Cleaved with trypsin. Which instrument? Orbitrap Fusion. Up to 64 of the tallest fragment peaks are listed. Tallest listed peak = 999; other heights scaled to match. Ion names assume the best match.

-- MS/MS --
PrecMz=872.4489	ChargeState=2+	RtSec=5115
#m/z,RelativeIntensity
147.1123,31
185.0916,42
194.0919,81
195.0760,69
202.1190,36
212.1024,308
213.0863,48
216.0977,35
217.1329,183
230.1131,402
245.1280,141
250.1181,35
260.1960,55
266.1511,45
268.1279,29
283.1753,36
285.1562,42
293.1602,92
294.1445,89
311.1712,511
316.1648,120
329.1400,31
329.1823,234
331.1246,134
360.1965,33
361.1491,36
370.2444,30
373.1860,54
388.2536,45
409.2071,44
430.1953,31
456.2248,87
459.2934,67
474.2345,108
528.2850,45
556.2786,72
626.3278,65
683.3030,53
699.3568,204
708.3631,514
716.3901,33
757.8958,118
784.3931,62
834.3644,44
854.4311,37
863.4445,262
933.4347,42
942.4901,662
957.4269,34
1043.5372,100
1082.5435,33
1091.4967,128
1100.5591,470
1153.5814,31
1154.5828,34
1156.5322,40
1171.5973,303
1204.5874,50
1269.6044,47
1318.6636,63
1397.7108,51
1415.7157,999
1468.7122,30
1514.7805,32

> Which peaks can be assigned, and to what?
147.11 [y1], 202.12 [a2], 212.10 [b2-H2O], 213.09 [b2-NH3], 217.13 [int PF-CO], 230.11 [b2], 245.13 [int PF], 260.20 [y2], 311.17 [b3-H2O], 316.16 [int PFA], 329.18 [b3], 370.24 [y3-H2O], 373.19 [int PFAG], 388.25 [y3], 409.21 [b4-NH3], 459.29 [y4], 474.23 [int PFAGT], 556.28 [b5-NH3], 626.33 [b6-H2O], 683.30 [int PEQEAQ], 708.36 [y13^2], 716.39 [y6], 757.90 [y14^2], 784.39 [b8-H2O], 863.44 [precursor-H2O^2], 942.49 [y8], 1043.54 [y9], 1082.54 [y10-H2O], 1100.56 [y10], 1153.58 [y11-H2O], 1154.58 [y11-NH3], 1171.60 [y11], 1318.66 [y12], 1397.71 [y13-H2O], 1415.72 [y13], 1514.78 [y14]

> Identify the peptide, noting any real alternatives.
  QTVPFAGTPEQEAQLK | 99%

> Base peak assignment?
The signal at m/z 1415.7157 corresponds to y13, namely the last 13 residues (PFAGTPEQEAQLK), charge 1+.